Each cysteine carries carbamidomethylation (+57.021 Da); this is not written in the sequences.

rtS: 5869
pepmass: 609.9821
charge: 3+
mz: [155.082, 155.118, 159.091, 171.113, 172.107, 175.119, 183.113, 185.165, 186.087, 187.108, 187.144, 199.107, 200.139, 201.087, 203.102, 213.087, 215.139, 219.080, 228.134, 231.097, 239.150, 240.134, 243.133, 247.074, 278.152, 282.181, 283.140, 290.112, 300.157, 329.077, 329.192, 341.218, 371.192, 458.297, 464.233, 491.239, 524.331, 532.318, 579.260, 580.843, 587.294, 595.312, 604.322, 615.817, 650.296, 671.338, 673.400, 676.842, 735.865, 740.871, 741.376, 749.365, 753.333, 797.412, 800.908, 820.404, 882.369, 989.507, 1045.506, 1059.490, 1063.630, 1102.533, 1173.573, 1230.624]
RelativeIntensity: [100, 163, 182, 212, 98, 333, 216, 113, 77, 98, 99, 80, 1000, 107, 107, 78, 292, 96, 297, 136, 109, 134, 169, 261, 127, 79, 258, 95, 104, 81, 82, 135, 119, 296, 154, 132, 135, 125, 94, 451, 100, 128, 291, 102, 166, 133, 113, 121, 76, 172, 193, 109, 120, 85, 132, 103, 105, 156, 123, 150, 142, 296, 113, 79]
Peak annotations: a2 at 200.139, b2 at 228.134, y10 at 1102.533, internal GPQ at 283.140, W immonium at 159.091, y5 at 650.296, y3 at 464.233, b3 at 341.218, y12-17^2+ at 671.338, y14^2+ at 800.908, y2 at 278.152, y9 at 1045.506, internal LEQ at 371.192, y6 at 749.365, y7 at 820.404, y11^2+ at 615.817, y4 at 579.260, y11 at 1230.624, y13-17^2+ at 735.865
Best hit: NLLEQKGPQAVADWMK, probability 99%
Modifications: none | Elemental formula: C81H130N22O24S | Calculated mass: 1826.9349 Da | Precursor mass error: -5.7 ppm | Bonds covered: 11 of 15 | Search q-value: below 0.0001 | Order taken from the database: N1-L2, E4-Q5, P8-Q9, M15-K16

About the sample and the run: Species listed for the study: Alteromonas macleodii and Ruegeria pomeroyi DSS-3. Sample conditions: strain: DSS-3; material: cells; medium: acetate. The protein sample was treated with trypsin for digestion. Acquisition was done on Orbitrap Fusion.